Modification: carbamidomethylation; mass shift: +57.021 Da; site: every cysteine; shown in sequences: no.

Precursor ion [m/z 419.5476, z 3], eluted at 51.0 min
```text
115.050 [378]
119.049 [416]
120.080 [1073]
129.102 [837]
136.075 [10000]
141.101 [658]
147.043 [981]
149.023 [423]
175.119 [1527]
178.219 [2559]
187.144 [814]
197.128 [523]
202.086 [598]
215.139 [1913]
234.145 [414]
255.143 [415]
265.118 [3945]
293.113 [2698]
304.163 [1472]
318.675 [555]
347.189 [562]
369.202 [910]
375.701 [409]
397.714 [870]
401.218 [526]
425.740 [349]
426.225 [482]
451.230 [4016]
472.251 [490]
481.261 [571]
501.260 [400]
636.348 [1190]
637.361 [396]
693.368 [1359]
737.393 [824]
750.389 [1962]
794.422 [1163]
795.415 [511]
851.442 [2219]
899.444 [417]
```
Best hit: YELTGK[GG]FER - 99%
Formula: C56H85N15O18 | Matched intensity: 68% | Cleavages seen: 7 of 8 | Organism: Homo sapiens | Observed mass: 1255.621 Da
Fragment ions:
136.075 → immonium Y
451.230 → y3
265.118 → a2
293.113 → b2
851.442 → y6
750.389 → y5
215.139 → internal LT
175.119 → y1
304.163 → y2
693.368 → y4
120.080 → immonium F
187.144 → internal LT-CO
347.189 → y4^2
401.218 → internal TGK[GG]
197.128 → internal LT-H2O
426.225 → y6^2
375.701 → y5^2

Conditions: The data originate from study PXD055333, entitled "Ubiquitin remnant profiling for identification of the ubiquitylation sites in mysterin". Biological source: Homo sapiens. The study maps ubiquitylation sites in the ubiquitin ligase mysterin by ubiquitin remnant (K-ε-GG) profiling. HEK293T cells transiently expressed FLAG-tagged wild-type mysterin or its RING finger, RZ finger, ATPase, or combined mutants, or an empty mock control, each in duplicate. Recorded for this sample: strain: HEK293T; material: cells; extract: K-ε-GG ubiquitin remnant peptide enrichment. The peptides come from proteins digested with trypsin. Mass spectrometer: Orbitrap Fusion Lumos. Fragmentation method: HCD.